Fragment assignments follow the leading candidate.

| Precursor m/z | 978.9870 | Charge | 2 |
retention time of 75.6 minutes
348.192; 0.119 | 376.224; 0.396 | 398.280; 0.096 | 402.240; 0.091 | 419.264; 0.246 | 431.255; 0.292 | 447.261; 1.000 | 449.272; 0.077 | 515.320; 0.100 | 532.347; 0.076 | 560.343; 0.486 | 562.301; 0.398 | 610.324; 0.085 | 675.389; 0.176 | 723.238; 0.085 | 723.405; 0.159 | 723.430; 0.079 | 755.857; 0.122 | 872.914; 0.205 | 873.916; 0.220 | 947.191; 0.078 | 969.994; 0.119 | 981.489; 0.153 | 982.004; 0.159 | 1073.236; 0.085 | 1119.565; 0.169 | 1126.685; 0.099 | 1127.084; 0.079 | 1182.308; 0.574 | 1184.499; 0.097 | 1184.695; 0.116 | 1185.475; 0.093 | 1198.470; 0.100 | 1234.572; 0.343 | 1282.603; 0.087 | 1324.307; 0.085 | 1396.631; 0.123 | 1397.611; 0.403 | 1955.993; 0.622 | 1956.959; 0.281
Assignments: 447.261 [b4], 560.343 [b5], 1397.611 [y12], 562.301 [y5], 376.224 [b3], 1234.572 [y11], 431.255 [y4], 1956.959 [precursor], 419.264 [a4], 872.914 [y15++], 675.389 [y6], 723.405 [b6], 755.857 [y13++], 348.192 [internal IYA], 969.994 [precursor-H2O++], 1282.603 [b11], 532.347 [a5]
Best candidate: VIYAIYN[+0.9840]DDDVLMNAVK, 0.90
Modifications: deamidation on N7
Molecular formula: C88H137N19O29S
Monoisotopic mass: 1955.9550 Da
Precursor error: +2.3 ppm
Explained intensity: 59%
Backbone bonds with an ion: 8 of 16
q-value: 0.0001
Source protein: Quinol:cytochrome c oxidoreductase membrane protein (SAMN05444388_101278, A0A1M5G713)
Residues: 5-21
Taxon: Flavobacterium johnsoniae

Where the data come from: The sample comes from Flavobacterium johnsoniae. Outer membrane or OMV proteins digested by FASP with trypsin; nanoLC (C18 Aurora 25 cm, 60 min gradient) on timsTOF Pro with DDA-PASEF. Enzyme: trypsin. Spectra from timsTOF Pro.